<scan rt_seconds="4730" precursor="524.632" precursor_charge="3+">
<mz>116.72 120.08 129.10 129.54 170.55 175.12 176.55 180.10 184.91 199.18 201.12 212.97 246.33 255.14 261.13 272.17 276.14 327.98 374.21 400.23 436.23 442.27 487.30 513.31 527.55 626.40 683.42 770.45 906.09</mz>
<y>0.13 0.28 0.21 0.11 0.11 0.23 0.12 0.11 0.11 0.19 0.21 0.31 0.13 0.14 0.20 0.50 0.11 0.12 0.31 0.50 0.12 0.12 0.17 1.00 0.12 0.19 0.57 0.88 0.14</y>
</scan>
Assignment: LM[+15.9949]LLESVSGLLQPR
Conf.: 0.99
Not ruled out: none found
Mods: oxidation on M2
Explained intensity: 63%
From protein: Proline, glutamate and leucine rich protein 1 (PELP1, E1BDV5)
Position in protein: 136-149
Neutral mass: 1570.874 Da
Peaks accounted for: y4 (513.31), y7 (770.45), y6 (683.42), y3 (400.23), y2 (272.17), b3 (374.21), y1 (175.12), b2 (261.13), y5 (626.40), b4 (487.30), y2-NH3 (255.14)

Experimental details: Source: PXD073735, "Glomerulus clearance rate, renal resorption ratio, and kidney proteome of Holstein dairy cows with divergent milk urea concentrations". Taxonomy: Bos taurus. Recorded for this sample: strain: German Holstein; material: kidney cortex and medulla; medium: total mixed ration, 15% crude protein. Protease used: trypsin. Mass spectrometer: Q Exactive HF.